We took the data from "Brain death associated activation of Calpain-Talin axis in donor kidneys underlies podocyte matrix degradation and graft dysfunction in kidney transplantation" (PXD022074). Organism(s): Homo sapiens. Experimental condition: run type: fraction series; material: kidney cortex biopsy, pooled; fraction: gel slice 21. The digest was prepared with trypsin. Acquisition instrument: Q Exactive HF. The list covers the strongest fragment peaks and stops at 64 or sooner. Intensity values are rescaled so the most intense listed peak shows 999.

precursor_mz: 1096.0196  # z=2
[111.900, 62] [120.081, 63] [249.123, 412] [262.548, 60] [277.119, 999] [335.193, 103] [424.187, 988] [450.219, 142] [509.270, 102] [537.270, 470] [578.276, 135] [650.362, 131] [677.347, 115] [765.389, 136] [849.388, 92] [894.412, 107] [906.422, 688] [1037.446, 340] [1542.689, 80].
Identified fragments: {"y_3": 335.193, "y_4": 450.219, "y_5": 578.276, "y_6": 677.347, "y_8": 849.388, "y_9": 906.422, "y_10": 1037.446, "b_2": 277.119, "b_3": 424.187, "b_4": 537.270, "b_5": 650.362, "b_6": 765.389, "b_7": 894.412, "a_2": 249.123, "imm. F": 120.081}
Peptide: (ac)-AYFILDEFLMGGDVQDTSK, 90%
Modifications: acetylation on the N-terminus
Precursor error: +2.5 ppm
Explained intensity: 94%
Bond coverage: 13 of 18
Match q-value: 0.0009
Protein's organism: Homo sapiens
Measured neutral mass: 2190.025 Da